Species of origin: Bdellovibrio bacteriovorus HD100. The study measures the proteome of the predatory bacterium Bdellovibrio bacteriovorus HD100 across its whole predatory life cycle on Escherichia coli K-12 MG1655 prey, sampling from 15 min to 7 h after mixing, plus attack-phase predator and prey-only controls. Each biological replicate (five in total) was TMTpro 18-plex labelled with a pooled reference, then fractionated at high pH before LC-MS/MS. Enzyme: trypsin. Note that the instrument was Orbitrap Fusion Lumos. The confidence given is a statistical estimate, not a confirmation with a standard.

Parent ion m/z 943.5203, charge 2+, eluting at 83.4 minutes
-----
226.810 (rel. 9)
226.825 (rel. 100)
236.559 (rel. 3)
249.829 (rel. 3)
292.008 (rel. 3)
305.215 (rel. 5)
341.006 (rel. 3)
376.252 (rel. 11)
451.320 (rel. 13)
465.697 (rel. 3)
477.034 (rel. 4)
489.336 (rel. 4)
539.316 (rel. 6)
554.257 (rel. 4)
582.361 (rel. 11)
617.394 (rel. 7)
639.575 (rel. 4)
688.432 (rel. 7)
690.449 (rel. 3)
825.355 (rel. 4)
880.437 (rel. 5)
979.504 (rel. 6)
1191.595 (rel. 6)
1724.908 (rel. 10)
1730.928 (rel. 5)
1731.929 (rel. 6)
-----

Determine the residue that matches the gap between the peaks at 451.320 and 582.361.
The separation is 131.041, consistent with methionine (M) at residue mass 131.040.

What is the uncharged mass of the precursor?
(m/z − 1.00728) × 2 = 1885.026 Da.

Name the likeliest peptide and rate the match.
  [TMTpro]-ALQAMENEIMK[TMTpro] (very strong)

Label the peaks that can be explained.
{"451.320": "y1", "582.361": "y2", "376.252": "b1", "489.336": "b2", "617.394": "b3", "688.432": "b4", "1191.595": "b8", "305.215": "tag ion"}